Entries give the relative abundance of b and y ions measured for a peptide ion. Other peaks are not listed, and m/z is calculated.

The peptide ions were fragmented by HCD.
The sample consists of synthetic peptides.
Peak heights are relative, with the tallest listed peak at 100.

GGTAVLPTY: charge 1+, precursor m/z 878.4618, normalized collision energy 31
pk 182.081 2 <y1> / pk 216.098 5 <b3> / pk 283.129 24 <y2> / pk 287.135 47 <b4> / pk 380.182 100 <y3> / pk 386.203 60 <b5> / pk 493.266 25 <y4> / pk 499.287 13 <b6> / pk 596.340 1 <b7>

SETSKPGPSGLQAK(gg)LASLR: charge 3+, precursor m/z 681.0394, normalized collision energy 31
pk 175.119 11 <y1> / pk 217.082 39 <b2> / pk 288.203 4 <y2> / pk 318.130 10 <b3> / pk 375.235 21 <y3> / pk 401.251 5 <y6²⁺> / pk 405.162 4 <b4> / pk 436.769 16 <y7²⁺> / pk 446.272 39 <y4> / pk 464.722 3 <b10²⁺>
pk 500.799 5 <y8²⁺> / pk 521.264 3 <b11²⁺> / pk 533.257 5 <b5> / pk 557.341 3 <y9²⁺> / pk 559.356 52 <y5> / pk 677.894 10 <y12²⁺> / pk 687.331 3 <b7> / pk 706.404 10 <y13²⁺> / pk 741.881 4 <b14²⁺> / pk 754.931 100 <y14²⁺>
pk 798.423 3 <b15²⁺> / pk 801.494 37 <y6> / pk 818.978 13 <y15²⁺> / pk 862.494 14 <y16²⁺> / pk 871.416 3 <b9> / pk 872.531 49 <y7> / pk 913.018 45 <y17²⁺> / pk 928.437 15 <b10> / pk 1000.590 28 <y8> / pk 1041.521 16 <b11>
pk 1113.674 3 <y9> / pk 1169.580 5 <b12> / pk 1240.617 6 <b13> / pk 1508.854 4 <y14>

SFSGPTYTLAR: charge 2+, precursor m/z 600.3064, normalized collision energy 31
pk 175.119 6 <y1> / pk 235.108 35 <b2> / pk 246.156 4 <y2> / pk 322.140 5 <b3> / pk 359.240 5 <y3> / pk 379.161 1 <b4> / pk 411.229 32 <y7²⁺> / pk 439.740 2 <y8²⁺> / pk 460.288 18 <y4> / pk 483.256 2 <y9²⁺>
pk 623.351 18 <y5> / pk 724.399 17 <y6> / pk 821.452 42 <y7> / pk 878.473 43 <y8> / pk 965.505 100 <y9>

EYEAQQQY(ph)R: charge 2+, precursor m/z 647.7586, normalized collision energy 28
pk 175.119 16 <y1> / pk 293.113 30 <b2> / pk 401.666 9 <y5²⁺> / pk 418.149 29 <y2> / pk 422.156 21 <b3> / pk 437.184 15 <y6²⁺> / pk 493.193 5 <b4> / pk 546.207 60 <y3> / pk 583.237 4 <y8²⁺> / pk 674.266 20 <y4>
pk 802.324 20 <y5> / pk 873.361 100 <y6> / pk 1002.404 46 <y7>

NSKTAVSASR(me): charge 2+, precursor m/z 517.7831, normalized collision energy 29
pk 189.135 3 <y1> / pk 202.082 7 <b2> / pk 330.177 9 <b3> / pk 347.204 2 <y3> / pk 417.246 40 <y8²⁺> / pk 431.225 11 <b4> / pk 434.236 24 <y4> / pk 460.762 15 <y9²⁺> / pk 502.262 5 <b5> / pk 533.304 21 <y5>
pk 601.330 3 <b6> / pk 604.341 41 <y6> / pk 705.389 100 <y7> / pk 833.484 10 <y8>

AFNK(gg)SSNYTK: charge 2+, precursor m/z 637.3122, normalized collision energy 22
pk 147.113 9 <y1> / pk 219.113 15 <b2> / pk 248.160 17 <y2> / pk 333.156 8 <b3> / pk 411.224 8 <y3> / pk 471.238 5 <y7²⁺> / pk 525.267 7 <y4> / pk 528.259 100 <y8²⁺> / pk 564.259 1 <b9²⁺> / pk 575.294 26 <b4>
pk 601.794 22 <y9²⁺> / pk 612.299 18 <y5> / pk 662.326 9 <b5> / pk 699.331 54 <y6> / pk 749.358 3 <b6> / pk 863.401 4 <b7> / pk 941.469 16 <y7> / pk 1026.464 8 <b8> / pk 1055.512 25 <y8> / pk 1127.512 8 <b9>